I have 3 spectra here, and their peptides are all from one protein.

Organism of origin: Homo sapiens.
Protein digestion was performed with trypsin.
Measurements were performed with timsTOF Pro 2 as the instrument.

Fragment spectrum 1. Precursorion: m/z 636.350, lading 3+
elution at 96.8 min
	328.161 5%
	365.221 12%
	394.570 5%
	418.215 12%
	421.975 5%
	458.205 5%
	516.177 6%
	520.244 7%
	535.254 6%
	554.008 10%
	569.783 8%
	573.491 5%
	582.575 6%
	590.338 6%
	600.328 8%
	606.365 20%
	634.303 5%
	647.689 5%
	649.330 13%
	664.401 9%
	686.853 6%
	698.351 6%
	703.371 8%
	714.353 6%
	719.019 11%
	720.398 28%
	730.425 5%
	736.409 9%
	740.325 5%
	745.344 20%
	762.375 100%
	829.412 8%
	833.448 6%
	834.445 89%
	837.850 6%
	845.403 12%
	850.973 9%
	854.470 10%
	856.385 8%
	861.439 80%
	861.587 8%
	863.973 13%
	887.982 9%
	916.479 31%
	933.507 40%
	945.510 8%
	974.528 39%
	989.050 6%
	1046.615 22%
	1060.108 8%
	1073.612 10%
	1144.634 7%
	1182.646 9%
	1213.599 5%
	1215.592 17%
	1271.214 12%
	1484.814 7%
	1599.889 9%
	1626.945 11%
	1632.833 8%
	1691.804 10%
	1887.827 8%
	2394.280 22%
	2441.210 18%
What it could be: {"KEYGGLNVLVNNAAVAFK": 0.99}
Labelled peaks:
	328.161 5% = internal-VNN
	365.221 12% = y3
	394.570 5% = none
	418.215 12% = none
	421.975 5% = none
	458.205 5% = none
	516.177 6% = none
	520.244 7% = none
	535.254 6% = b5
	554.008 10% = none
	569.783 8% = none
	573.491 5% = none
	582.575 6% = none
	590.338 6% = none
	600.328 8% = none
	606.365 20% = y6
	634.303 5% = none
	647.689 5% = none
	649.330 13% = none
	664.401 9% = none
	686.853 6% = b13^2
	698.351 6% = none
	703.371 8% = y7-17
	714.353 6% = none
	719.019 11% = none
	720.398 28% = y7
	730.425 5% = none
	736.409 9% = none
	740.325 5% = none
	745.344 20% = b7-17
	762.375 100% = b7
	829.412 8% = none
	833.448 6% = a8
	834.445 89% = y8
	837.850 6% = none
	845.403 12% = none
	850.973 9% = none
	854.470 10% = none
	856.385 8% = none
	861.439 80% = b8
	861.587 8% = none
	863.973 13% = none
	887.982 9% = none
	916.479 31% = y9-17
	933.507 40% = y9
	945.510 8% = none
	974.528 39% = b9
	989.050 6% = none
	1046.615 22% = y10
	1060.108 8% = none
	1073.612 10% = b10
	1144.634 7% = none
	1182.646 9% = none
	1213.599 5% = none
	1215.592 17% = none
	1271.214 12% = none
	1484.814 7% = none
	1599.889 9% = none
	1626.945 11% = none
	1632.833 8% = none
	1691.804 10% = none
	1887.827 8% = none
	2394.280 22% = none
	2441.210 18% = none

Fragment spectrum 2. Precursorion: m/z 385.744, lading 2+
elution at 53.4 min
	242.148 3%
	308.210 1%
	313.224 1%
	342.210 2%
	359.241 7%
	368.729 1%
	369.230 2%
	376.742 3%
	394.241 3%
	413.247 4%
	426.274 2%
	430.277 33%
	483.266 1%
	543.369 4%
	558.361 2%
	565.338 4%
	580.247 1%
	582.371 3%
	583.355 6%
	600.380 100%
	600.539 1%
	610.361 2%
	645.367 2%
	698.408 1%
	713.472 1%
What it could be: {"GIGLAIAR": 0.99}
Labelled peaks:
	242.148 3% = none
	308.210 1% = none
	313.224 1% = none
	342.210 2% = y3-17
	359.241 7% = y3
	368.729 1% = none
	369.230 2% = none
	376.742 3% = prec-18^2
	394.241 3% = b5-18
	413.247 4% = y4-17
	426.274 2% = none
	430.277 33% = y4
	483.266 1% = none
	543.369 4% = y5
	558.361 2% = none
	565.338 4% = none
	580.247 1% = none
	582.371 3% = none
	583.355 6% = y6-17
	600.380 100% = y6
	600.539 1% = none
	610.361 2% = none
	645.367 2% = none
	698.408 1% = none
	713.472 1% = y7

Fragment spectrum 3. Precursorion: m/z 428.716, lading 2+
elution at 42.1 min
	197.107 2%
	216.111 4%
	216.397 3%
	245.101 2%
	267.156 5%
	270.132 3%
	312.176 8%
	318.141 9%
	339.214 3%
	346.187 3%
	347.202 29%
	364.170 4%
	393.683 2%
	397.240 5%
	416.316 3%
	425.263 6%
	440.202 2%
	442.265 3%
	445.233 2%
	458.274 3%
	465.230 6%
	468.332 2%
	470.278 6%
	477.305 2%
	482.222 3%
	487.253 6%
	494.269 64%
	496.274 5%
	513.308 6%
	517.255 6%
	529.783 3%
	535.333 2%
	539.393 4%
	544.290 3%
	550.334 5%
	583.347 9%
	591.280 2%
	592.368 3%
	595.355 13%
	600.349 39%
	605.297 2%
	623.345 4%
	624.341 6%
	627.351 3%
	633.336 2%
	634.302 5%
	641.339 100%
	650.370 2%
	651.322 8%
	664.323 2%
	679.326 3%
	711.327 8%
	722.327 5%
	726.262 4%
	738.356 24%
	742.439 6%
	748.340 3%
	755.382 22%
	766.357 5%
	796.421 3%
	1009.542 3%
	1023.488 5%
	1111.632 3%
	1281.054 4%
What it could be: {"TNFFATR": 0.99}
Labelled peaks:
	197.107 2% = none
	216.111 4% = none
	216.397 3% = none
	245.101 2% = none
	267.156 5% = none
	270.132 3% = none
	312.176 8% = none
	318.141 9% = none
	339.214 3% = none
	346.187 3% = none
	347.202 29% = y3
	364.170 4% = none
	393.683 2% = none
	397.240 5% = none
	416.316 3% = none
	425.263 6% = none
	440.202 2% = none
	442.265 3% = none
	445.233 2% = none
	458.274 3% = none
	465.230 6% = none
	468.332 2% = none
	470.278 6% = none
	477.305 2% = none
	482.222 3% = none
	487.253 6% = none
	494.269 64% = y4
	496.274 5% = none
	513.308 6% = none
	517.255 6% = none
	529.783 3% = none
	535.333 2% = none
	539.393 4% = none
	544.290 3% = none
	550.334 5% = none
	583.347 9% = none
	591.280 2% = none
	592.368 3% = none
	595.355 13% = none
	600.349 39% = none
	605.297 2% = none
	623.345 4% = none
	624.341 6% = none
	627.351 3% = none
	633.336 2% = none
	634.302 5% = none
	641.339 100% = y5
	650.370 2% = none
	651.322 8% = none
	664.323 2% = none
	679.326 3% = none
	711.327 8% = none
	722.327 5% = none
	726.262 4% = none
	738.356 24% = y6-17
	742.439 6% = none
	748.340 3% = none
	755.382 22% = y6
	766.357 5% = none
	796.421 3% = none
	1009.542 3% = none
	1023.488 5% = none
	1111.632 3% = none
	1281.054 4% = none

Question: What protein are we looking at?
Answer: Carbonyl reductase [NADPH] 3 (CBR3, O75828).

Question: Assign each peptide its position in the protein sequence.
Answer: GIGLAIAR (16-23), KEYGGLNVLVNNAAVAFK (79-96), TNFFATR (113-119).

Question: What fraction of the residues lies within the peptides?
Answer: They cover 12% of the protein, 33 of its 277 residues.